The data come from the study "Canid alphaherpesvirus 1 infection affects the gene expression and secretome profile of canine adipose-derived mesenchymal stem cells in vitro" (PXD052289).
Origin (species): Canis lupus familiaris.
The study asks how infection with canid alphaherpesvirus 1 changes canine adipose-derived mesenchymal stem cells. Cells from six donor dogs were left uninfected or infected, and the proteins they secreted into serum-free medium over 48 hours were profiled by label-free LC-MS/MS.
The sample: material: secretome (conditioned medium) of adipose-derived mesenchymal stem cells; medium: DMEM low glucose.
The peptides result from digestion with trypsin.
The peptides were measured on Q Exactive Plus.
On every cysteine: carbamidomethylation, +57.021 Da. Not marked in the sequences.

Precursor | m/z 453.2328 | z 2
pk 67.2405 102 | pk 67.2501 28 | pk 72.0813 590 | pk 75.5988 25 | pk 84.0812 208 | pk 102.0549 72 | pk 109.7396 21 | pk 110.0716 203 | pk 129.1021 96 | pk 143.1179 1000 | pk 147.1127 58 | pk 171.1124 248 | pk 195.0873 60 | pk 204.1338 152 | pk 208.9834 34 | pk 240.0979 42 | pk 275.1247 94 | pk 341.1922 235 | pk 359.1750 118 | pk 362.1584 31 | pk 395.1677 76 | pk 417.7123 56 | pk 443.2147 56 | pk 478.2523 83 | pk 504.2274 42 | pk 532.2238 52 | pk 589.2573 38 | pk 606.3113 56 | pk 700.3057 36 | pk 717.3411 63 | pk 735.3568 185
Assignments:
- y1, 147.1127
- y2, 204.1338
- y3, 341.1922
- y4, 478.2523
- y5, 606.3113
- y6, 735.3568
- y7^2, 417.7123
- b2, 171.1124
- y1-H2O, 129.1021
- y6-H2O, 717.3411
- y6-H2O^2, 359.1750
- a2, 143.1179
- internal HG, 195.0873
- internal HH, 275.1247
- internal EQH, 395.1677
- internal EQHH, 532.2238
- imm(V), 72.0813
- imm(K-NH3), 84.0812
- imm(E), 102.0549
- imm(H), 110.0716
Call: AVEQHHGK
Match confidence: firm
Modifications: none; Theoretical neutral mass: 904.4515 Da; Intensity explained: 89%; Bonds covered: 7 of 7